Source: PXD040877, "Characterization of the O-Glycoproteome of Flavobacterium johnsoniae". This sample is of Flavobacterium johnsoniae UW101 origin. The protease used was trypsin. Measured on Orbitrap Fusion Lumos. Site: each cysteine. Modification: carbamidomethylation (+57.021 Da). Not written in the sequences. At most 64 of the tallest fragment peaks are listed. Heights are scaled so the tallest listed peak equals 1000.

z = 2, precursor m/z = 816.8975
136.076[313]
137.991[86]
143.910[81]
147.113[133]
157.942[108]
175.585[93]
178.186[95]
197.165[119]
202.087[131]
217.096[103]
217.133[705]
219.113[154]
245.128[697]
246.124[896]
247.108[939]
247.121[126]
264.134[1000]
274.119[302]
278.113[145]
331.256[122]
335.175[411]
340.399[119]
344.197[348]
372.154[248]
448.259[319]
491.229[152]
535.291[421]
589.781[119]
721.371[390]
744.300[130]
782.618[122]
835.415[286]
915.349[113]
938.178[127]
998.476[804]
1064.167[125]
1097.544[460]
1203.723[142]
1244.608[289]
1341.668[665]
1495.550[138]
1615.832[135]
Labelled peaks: y1 +K (147.11); y3 +GM (335.18); y4 +I (448.26); y5 +S (535.29); y6 +W (721.37); y7 +N (835.42); y8 +Y (998.48); y9 +V (1097.54); y10 +F (1244.61); y11 +P (1341.67); y8-17(2+) (491.23); b2-18 (274.12); b3-17 (372.15); a2 (264.13); PF-28 internal (217.13); PF internal (245.13); YN internal (278.11); PFV internal (344.20); imm(Y) (136.08)
ID: QYPFVYNWSIGMK
Conf.: 0.99
Cleavages seen: 10 of 12; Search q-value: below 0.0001; Protein match: YD repeat protein (Fjoh_0606, A5FMC0); Location: 669-681; Protein's organism: Flavobacterium johnsoniae; Measured neutral mass: 1631.780 Da; Stretches of unproven order: Q1-Y2, G11-M12